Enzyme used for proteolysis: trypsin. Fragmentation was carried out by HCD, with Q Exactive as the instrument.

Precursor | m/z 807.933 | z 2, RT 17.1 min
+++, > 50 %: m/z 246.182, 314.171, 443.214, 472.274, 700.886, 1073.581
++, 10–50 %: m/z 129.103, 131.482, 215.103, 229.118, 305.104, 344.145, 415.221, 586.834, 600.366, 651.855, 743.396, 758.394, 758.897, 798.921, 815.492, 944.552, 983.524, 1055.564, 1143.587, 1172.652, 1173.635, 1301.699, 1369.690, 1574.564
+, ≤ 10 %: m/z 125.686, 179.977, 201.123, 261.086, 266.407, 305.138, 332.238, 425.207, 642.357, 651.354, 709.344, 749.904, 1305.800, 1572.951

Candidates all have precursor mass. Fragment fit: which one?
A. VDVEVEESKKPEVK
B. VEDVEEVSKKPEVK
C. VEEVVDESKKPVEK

Answer: A (VDVEVEESKKPEVK).

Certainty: near certain
Fragment matches:
y2	246.182
y4	472.274
y5	600.366
y7	815.492
y8	944.552
y9	1073.581
y10	1172.652
y10^2	586.834
y11	1301.699
y11^2	651.354
y12^2	700.886
y13^2	758.394
b2	215.103
b3	314.171
b4	443.214
b10	1143.587
b12	1369.690
y1-H2O	129.103
y9-H2O	1055.564
y11-H2O^2	642.357
b4-H2O	425.207
a4	415.221
prec-H2O^2	798.921
internal VE-CO	201.123
internal VE	229.118
internal DVE	344.145
y11^2+i	651.855
y13^2+i	758.897